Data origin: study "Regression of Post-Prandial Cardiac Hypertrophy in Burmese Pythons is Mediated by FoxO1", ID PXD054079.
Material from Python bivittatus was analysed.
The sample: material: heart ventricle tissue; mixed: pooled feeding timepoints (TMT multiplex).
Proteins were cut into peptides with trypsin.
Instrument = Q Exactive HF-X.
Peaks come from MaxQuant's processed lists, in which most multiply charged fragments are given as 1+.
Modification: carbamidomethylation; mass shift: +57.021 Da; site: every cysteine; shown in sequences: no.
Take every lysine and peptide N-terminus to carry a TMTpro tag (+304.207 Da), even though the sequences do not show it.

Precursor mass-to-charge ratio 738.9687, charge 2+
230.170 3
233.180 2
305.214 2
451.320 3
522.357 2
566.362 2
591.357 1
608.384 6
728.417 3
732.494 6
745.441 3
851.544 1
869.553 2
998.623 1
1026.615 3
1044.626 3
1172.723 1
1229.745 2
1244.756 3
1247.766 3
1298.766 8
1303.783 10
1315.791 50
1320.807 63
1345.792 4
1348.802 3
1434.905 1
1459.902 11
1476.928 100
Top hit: FRHPLAK
Assignment confidence: strong, 90%
Explained intensity: 44%
Bond coverage: 4 of 6
Source protein: Alpha-enolase (LOC103048343, A0A9F2WH56)
Residues: 428-434
Measured neutral mass: 1475.923 Da
Order not fixed by the main ion series: F1-R2, P4-L5
Annotation:
p	1476.93
y_4	732.49
b_2	608.38
b_6	1026.62
y_1	451.32
b_3-NH3	728.42
b_3	745.44
whole tag	305.21
y_5	869.55
y_2	522.36
a_6	998.62
b_2-NH3	591.36